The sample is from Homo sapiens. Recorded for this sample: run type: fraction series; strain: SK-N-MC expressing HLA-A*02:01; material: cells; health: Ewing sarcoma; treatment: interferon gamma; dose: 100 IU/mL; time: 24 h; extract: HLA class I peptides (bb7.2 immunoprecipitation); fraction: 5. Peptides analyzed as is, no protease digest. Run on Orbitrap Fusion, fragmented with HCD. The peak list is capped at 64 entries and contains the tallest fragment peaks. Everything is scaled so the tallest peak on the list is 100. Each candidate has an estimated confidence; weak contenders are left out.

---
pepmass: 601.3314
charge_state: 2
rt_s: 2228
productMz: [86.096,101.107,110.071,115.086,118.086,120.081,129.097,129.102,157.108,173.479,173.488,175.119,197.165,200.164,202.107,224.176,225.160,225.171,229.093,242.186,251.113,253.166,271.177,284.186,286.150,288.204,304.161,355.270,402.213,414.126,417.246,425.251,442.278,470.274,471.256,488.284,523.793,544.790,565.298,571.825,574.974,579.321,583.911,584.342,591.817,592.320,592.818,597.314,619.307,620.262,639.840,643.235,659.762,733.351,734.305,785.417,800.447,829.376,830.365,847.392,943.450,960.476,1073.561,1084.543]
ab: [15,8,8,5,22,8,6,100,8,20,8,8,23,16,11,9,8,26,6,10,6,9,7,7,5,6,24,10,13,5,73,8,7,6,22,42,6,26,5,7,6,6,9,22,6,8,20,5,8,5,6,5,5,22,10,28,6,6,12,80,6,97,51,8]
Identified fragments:
mz,ion
288.204,y(2) +RL
417.246,y(3) +E
619.307,y(5) +SD
733.351,y(6) +N
847.392,y(7) +N
960.476,y(8) +L
1073.561,y(9) +L
242.186,b(2) +KL
355.270,b(3) +L
785.417,b(7)
271.177,y(2)-17
829.376,y(7)-18
830.365,y(7)-17
943.450,y(8)-17
224.176,b(2)-18
225.160,b(2)-17
101.107,a(1)
592.818,parent-17^2+
229.093,internal NN
286.150,internal ER
86.096,imm. L/I
Top candidate: KLLNNSDERL (99%)
PTMs: none; Calculated monoisotopic mass: 1200.6463 Da; Mass error: +1.7 ppm; Share of listed intensity explained: 46%; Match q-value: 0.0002; Organism: Homo sapiens; Order not fixed by the main ion series: S6-D7, R9-L10